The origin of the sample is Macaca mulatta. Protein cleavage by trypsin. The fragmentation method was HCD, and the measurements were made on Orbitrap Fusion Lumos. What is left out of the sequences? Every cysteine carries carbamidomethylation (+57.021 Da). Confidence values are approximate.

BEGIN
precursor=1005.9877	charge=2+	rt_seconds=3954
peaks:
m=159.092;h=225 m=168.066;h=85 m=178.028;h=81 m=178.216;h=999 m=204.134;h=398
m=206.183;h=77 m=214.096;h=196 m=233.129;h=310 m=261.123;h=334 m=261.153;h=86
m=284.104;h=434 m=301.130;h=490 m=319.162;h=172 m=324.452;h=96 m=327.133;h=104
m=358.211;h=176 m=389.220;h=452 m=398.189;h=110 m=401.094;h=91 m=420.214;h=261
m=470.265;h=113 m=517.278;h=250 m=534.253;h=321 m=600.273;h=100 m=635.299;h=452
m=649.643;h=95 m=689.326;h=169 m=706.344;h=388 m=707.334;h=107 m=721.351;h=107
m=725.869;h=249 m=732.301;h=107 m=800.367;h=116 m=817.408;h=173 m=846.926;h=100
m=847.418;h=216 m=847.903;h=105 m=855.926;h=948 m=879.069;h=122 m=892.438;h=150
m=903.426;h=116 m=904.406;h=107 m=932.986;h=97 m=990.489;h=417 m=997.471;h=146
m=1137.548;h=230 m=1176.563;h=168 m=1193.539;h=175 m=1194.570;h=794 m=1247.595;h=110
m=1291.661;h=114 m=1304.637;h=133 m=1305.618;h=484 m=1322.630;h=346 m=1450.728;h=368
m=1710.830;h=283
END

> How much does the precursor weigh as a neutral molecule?
Neutral mass = 2 × (m/z − 1.00728) = 2009.961 Da.

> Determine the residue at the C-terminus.
K (lysine).

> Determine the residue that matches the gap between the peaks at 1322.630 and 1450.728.
It works out to 128.098, which fits lysine (K) (residue mass 128.095).

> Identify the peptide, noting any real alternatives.
WNPYKQGFGNIATNTDGK
Reliability: very strong

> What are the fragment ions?
204.134 (y(2)) | 319.162 (y(3)) | 420.214 (y(4)) | 534.253 (y(5)) | 635.299 (y(6)) | 706.344 (y(7)) | 990.489 (y(10)) | 1137.548 (y(11)) | 1194.570 (y(12)) | 1322.630 (y(13)) | 1450.728 (y(14)) | 725.869 (y(14) 2+) | 1710.830 (y(16)) | 855.926 (y(16) 2+) | 301.130 (b(2)) | 398.189 (b(3)) | 817.408 (b(6)) | 1305.618 (b(11)) | 846.926 (b(15) 2+) | 904.406 (b(16) 2+) | 1176.563 (y(12)-H2O) | 1304.637 (y(13)-H2O) | 847.418 (y(16)-NH3 2+) | 284.104 (b(2)-NH3) | 800.367 (b(6)-NH3) | 997.471 (parent-NH3 2+) | 233.129 (int PY-CO) | 261.123 (int PY) | 389.220 (int PYK) | 517.278 (int PYKQ) | 159.092 (Imm-W)

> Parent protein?
Fibrinogen beta chain (FGB, F6UZ87), residues 296 to 313; number of other genes with the same peptide: 1.

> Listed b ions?
b2, b3, b6, b11, b15 and b16.

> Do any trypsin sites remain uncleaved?
1 in total, after K5.

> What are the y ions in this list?
y2, y3, y4, y5, y6, y7, y10, y11, y12, y13, y14 and y16.